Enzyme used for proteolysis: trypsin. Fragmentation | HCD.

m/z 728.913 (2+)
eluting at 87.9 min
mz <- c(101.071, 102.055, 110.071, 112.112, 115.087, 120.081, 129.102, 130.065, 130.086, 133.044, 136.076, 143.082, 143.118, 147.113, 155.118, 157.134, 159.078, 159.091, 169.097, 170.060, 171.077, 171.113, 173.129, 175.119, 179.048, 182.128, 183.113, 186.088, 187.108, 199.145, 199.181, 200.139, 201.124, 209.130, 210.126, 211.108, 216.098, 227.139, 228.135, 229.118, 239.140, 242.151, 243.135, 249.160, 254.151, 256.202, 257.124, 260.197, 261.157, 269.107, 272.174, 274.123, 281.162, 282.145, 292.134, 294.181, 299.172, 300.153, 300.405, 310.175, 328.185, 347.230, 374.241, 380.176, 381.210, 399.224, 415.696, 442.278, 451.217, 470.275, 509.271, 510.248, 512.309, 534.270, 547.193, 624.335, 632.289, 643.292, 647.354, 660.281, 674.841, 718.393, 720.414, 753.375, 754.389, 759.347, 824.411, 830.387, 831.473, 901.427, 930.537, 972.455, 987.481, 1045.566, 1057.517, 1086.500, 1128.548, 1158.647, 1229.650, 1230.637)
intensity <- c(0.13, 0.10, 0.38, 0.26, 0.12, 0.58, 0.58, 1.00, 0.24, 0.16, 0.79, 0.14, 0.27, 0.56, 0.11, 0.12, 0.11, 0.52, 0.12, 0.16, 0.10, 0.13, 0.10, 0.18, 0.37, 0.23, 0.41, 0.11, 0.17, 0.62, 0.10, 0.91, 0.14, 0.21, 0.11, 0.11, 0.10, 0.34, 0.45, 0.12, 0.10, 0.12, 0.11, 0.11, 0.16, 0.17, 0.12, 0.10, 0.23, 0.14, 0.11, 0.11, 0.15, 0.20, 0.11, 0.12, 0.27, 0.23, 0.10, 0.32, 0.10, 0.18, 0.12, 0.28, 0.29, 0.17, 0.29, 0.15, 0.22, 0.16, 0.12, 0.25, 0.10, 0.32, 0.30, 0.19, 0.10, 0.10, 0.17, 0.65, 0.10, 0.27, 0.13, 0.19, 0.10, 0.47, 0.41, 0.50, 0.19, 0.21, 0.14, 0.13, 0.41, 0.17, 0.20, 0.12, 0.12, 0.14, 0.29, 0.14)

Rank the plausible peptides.
QVALDVLALC[Carbamidomethyl]INK [0.99]

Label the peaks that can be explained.
* 101.071 = a1
* 129.102 = y1-H2O
* 130.086 = y1-NH3
* 133.044 = immonium C(cam)
* 147.113 = y1
* 200.139 = a2
* 210.126 = b2-H2O
* 211.108 = b2-NH3
* 228.135 = b2
* 261.157 = y2
* 281.162 = b3-H2O
* 282.145 = b3-NH3
* 299.172 = b3
* 300.153 = int. ALD
* 328.185 = int. LDV
* 374.241 = y3
* 399.224 = int. VALD
* 509.271 = b5-H2O
* 510.248 = b5-NH3
* 534.270 = y4
* 647.354 = y5
* 718.393 = y6
* 720.414 = precursor-NH3^2+
* 831.473 = y7
* 930.537 = y8
* 1045.566 = y9
* 1158.647 = y10

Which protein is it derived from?
Transcobalamin 1 (TCN1, A0A0B4UD87, Leucoraja erinaceus), residues 143 to 155.

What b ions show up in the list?
b2 and b3.

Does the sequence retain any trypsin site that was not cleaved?
Missed cleavages: none.

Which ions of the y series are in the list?
y1, y2, y3, y4, y5, y6, y7, y8, y9 and y10.